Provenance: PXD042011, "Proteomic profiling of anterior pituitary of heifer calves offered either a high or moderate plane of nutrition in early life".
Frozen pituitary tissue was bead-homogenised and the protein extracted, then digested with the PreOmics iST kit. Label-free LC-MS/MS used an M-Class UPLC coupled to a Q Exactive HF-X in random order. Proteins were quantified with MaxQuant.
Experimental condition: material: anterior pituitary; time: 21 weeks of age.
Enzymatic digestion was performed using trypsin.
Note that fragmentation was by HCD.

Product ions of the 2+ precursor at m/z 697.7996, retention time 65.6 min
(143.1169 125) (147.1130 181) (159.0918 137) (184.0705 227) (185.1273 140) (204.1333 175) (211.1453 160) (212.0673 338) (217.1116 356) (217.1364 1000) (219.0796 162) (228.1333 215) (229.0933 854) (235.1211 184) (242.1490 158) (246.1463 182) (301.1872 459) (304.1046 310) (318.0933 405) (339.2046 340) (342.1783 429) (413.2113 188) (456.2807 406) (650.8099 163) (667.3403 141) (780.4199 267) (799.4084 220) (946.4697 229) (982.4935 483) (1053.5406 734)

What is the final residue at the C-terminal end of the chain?
Lysine, symbol K.

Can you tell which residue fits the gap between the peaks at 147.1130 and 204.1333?
The two peaks differ by 57.0203; this matches glycine (G), residue mass 57.0215.

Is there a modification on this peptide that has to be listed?
The answer is no.

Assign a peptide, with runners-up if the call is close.
- SDDMFTFYSPGK (confidence 0.99)

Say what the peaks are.
147.1130 -> y1, 204.1333 -> y2, 301.1872 -> y3, 318.0933 -> b3, 946.4697 -> y8
Probable co-eluting peptide: NNIAMALEVTYR, charge 2, m/z 697.86; its peaks: 229.0933 -> b2, 342.1783 -> b3, 413.2113 -> b4, 667.3403 -> y5, 1053.5406 -> y9